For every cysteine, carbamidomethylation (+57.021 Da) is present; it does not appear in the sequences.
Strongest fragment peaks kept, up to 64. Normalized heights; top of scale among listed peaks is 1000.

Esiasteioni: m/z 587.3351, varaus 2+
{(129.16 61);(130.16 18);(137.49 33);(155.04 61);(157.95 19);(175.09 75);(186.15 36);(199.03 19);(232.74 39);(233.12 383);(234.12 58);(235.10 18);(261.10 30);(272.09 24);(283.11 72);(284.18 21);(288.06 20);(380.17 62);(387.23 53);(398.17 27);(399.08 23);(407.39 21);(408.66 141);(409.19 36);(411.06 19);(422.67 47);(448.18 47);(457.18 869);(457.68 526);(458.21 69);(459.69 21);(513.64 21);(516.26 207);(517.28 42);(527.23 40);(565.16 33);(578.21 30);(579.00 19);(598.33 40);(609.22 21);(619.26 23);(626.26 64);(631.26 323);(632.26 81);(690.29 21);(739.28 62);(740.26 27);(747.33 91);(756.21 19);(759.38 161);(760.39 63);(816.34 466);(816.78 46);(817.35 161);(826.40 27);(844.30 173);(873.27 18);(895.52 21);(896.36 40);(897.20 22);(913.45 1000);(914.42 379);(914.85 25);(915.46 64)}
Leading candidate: FIPGKDEVIR
Certainty: 0.99
PTMs: none
Formula: C54H88N14O15
Mass error: +0.2 ppm
Explained intensity: 64%
Source protein: Transketolase-like (Tery_0721, Q118C1)
Organism: Trichodesmium erythraeum
Peaks accounted for: 175.09: y1 | 288.06: y2 | 516.26: y4 | 631.26: y5 | 759.38: y6 | 380.17: y6 2+ | 816.34: y7 | 408.66: y7 2+ | 913.45: y8 | 457.18: y8 2+ | 261.10: b2 | 895.52: y8-H2O | 233.12: a2 | 517.28: y4 isotope | 632.26: y5 isotope | 760.39: y6 isotope | 914.42: y8 isotope

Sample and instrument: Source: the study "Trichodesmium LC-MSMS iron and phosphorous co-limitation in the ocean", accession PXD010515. Source organism: Trichodesmium erythraeum IMS101. Recorded for this sample: strain: IMS101. Enzyme used for proteolysis: trypsin. The mass spectrometer used for acquisition was Orbitrap Fusion. Expect fragment mass errors of up to 0.5 m/z.